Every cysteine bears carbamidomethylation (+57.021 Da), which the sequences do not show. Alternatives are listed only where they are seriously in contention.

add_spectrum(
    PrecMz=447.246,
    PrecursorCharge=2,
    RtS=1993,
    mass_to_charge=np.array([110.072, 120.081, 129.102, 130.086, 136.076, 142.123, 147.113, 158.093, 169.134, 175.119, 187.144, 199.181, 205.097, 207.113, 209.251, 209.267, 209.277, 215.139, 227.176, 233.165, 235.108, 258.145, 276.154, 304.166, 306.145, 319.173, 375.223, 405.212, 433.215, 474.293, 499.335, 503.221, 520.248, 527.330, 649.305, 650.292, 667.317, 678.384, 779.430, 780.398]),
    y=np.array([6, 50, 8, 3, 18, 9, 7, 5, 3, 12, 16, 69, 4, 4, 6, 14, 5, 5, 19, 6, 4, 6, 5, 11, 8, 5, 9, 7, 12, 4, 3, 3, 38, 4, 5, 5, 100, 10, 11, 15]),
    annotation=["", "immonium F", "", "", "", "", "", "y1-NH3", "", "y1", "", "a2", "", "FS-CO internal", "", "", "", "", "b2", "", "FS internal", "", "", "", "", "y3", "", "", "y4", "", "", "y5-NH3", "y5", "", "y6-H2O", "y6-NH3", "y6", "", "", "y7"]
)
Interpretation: LLFSNSGR
How sure: near certain
PTMs: none | Formula: C39H64N12O12 | Monoisotopic mass: 892.4767 Da | Bond coverage: 6 of 7

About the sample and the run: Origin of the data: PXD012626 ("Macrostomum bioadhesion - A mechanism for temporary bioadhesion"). Sample: Macrostomum lignano. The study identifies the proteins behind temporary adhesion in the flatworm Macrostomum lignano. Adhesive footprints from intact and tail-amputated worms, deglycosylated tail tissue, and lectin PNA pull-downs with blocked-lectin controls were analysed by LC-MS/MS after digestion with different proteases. The sample: strain: DV1; material: tail tissue; extract: deglycosylated. Digestion: trypsin. Spectra were recorded on Q Exactive using HCD fragmentation.